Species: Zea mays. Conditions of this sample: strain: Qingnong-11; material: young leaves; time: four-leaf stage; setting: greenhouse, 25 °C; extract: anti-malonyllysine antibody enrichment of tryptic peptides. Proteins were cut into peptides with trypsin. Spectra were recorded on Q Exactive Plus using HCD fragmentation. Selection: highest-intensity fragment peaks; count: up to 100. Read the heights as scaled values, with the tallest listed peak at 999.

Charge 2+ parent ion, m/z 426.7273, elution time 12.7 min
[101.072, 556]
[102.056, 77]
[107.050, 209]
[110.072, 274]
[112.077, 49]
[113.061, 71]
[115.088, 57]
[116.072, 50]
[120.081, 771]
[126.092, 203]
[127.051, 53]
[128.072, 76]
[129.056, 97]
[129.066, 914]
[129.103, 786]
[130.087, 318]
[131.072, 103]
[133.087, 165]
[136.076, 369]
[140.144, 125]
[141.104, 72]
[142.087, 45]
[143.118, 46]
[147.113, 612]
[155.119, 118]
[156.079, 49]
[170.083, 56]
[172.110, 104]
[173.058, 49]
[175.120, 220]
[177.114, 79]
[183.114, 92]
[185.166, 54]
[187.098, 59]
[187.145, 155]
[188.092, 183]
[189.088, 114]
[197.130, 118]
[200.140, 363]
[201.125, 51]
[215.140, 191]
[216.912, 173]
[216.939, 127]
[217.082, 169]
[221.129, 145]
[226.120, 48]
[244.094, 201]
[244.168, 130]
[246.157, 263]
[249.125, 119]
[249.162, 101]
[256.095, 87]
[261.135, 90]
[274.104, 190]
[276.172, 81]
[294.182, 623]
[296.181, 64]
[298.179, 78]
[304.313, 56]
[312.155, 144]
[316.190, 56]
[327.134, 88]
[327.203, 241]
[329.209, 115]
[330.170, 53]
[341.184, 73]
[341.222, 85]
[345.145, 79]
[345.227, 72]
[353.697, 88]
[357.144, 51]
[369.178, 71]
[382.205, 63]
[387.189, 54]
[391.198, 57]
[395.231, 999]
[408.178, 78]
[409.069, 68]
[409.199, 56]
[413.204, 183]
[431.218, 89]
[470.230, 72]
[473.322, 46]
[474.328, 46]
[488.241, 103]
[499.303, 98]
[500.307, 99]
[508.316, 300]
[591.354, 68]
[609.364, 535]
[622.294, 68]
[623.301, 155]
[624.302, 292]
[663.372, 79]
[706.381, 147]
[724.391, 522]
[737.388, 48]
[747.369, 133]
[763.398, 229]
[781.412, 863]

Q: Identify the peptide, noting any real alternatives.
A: AGDTITFK, near certain

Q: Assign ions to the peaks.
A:
101.072  a2
120.081  Imm-F
129.066  b2
129.103  y1-H2O
130.087  y1-NH3
147.113  y1
173.058  internal-GD
187.145  internal-TI-CO
189.088  internal-DT-CO
197.130  internal-TI-H2O
215.140  internal-TI
217.082  internal-DT
221.129  internal-TF-CO
244.094  b3
249.125  internal-TF
256.095  internal-GDT-H2O
274.104  internal-GDT
276.172  y2-H2O
294.182  y2
296.181  y5-H2O^2
298.179  internal-TIT-H2O
312.155  internal-DTI-H2O
316.190  internal-TIT
327.134  b4-H2O
330.170  internal-DTI
345.145  b4
353.697  y6-H2O^2
382.205  y7-H2O^2
387.189  internal-GDTI
395.231  y3
431.218  internal-DTIT
508.316  y4
591.354  y5-H2O
609.364  y5
706.381  y6-H2O
724.391  y6
763.398  y7-H2O
781.412  y7

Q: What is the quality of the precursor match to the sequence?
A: Calc. m/z 426.7267, error +1.4 ppm.

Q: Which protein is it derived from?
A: Plastocyanin (PETE_0, A0A8J8XGD7), residues 81 to 88 (other genes whose proteins hold it: 3).

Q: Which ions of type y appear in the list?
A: y1, y2, y3, y4, y5, y6 and y7.

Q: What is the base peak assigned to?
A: The ion observed at m/z 395.231 is y3. It represents the last 3 residues (TFK), charge 1+.